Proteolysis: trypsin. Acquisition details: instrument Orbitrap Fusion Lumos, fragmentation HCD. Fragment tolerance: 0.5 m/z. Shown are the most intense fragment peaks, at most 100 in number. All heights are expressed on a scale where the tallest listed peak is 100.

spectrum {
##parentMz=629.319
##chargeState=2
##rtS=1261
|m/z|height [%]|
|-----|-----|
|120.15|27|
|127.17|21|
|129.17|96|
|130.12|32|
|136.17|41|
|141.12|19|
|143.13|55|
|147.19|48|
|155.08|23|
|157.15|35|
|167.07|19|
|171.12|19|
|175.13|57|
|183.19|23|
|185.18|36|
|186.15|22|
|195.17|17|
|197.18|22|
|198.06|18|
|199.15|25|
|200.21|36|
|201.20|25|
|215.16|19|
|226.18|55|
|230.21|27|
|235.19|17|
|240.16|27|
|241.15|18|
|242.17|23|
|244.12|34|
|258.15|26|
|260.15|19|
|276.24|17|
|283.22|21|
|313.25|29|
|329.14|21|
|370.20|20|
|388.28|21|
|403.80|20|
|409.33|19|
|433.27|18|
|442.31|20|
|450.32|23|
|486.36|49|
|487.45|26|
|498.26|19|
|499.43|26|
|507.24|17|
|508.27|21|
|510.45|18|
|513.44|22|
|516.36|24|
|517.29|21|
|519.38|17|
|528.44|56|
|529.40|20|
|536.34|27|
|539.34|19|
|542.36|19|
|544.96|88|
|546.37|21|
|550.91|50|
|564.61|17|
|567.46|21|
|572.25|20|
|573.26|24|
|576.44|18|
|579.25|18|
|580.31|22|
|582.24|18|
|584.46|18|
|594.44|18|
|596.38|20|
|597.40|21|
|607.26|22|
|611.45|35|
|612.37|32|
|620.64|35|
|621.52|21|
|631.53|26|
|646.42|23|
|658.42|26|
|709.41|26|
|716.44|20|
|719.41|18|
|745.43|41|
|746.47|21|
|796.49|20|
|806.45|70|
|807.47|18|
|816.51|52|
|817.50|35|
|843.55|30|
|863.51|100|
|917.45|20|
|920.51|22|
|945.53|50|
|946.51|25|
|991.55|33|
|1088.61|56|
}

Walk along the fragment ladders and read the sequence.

Given a precursor m/z of 629.319 and a charge of 2+, the neutral mass equals 1256.623 Da.

Beginning at water plus a proton (19.018), read the y ions from the C-terminus:
y1 147.19: +128.17 = K/Q
y2 276.24: +129.05 = E
y4 486.36: +210.12 = a gap that could be L/I + P
y5 658.42: +172.06 = D(+57.02)
y6 745.43: +87.01 = S
y7 816.51: +71.08 = A
y8 945.53: +129.02 = E
End of the y ladder to MH+: 312.10 = perhaps R + R

b ions in order from the N-terminus, measured from a proton (1.007):
b2 185.18: +184.17 = a gap that could be A + L/I, or P + S
b3 313.25: +128.07 = K/Q
b4 442.31: +129.06 = E

The steps fix [184.17](K/Q)EASD(cam)[210.12]E(K/Q), where a mass stands for residues that they leave open.

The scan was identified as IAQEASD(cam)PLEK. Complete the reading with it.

184.17 Da is IA, whose residues add up to 184.121.
210.12 Da is PL, whose residues add up to 210.137.
The peptide's calculated mass is 1256.625 Da.

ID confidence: highly likely
Fragment annotation:
129.17 y(1)-18
147.19 y(1)
157.15 a(2)
185.18 b(2)
276.24 y(2)
313.25 b(3)
442.31 b(4)
486.36 y(4)
620.64 p-18^2
658.42 y(5)
745.43 y(6)
746.47 y(6) 13C
816.51 y(7)
817.50 y(7) 13C
945.53 y(8)
946.51 y(8) 13C